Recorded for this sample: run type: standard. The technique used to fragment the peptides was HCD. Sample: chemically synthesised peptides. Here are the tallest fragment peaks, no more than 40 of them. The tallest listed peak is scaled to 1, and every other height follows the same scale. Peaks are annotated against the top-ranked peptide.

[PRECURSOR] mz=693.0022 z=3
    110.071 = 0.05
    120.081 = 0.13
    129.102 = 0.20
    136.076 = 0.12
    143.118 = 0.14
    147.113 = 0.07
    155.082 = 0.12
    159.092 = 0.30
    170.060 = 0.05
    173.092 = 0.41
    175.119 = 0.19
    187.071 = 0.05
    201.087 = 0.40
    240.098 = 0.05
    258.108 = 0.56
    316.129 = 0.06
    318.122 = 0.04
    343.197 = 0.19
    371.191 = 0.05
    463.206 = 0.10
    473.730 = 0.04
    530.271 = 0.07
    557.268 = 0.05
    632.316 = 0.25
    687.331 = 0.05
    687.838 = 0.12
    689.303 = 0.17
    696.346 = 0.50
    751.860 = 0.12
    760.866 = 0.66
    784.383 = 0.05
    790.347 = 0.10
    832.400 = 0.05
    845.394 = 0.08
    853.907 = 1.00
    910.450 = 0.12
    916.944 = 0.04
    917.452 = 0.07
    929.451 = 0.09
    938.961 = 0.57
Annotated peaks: 175.119 = y1 | 463.206 = y3 | 689.303 = y5 | 790.347 = y6 | 473.730 = y7 2+ | 530.271 = y8 2+ | 632.316 = y10 2+ | 696.346 = y11 2+ | 760.866 = y12 2+ | 853.907 = y13 2+ | 910.450 = y14 2+ | 938.961 = y15 2+ | 201.087 = b2 | 258.108 = b3 | 371.191 = b4 | 557.268 = b5 | 318.122 = y2-NH3 | 687.838 = y11-NH3 2+ | 751.860 = y12-H2O 2+ | 845.394 = y13-NH3 2+ | 240.098 = b3-H2O | 173.092 = a2 | 343.197 = a4 | 687.331 = parent-NH3 3+ | 187.071 = int(EG) | 316.129 = int(WE) | 120.081 = immonium F | 159.092 = immonium W
Best hit: AEGLWEQGFLRTPEQC[Carbamidomethyl]R
Posterior probability: 99%
Formula: C90H137N27O28S | Theoretical neutral mass: 2075.9847 Da | Matched intensity: 86% | Bonds covered: 12 of 16 | Residues whose order the peaks leave open: A1-E2, G8-F9, P13-E14, Q15-C16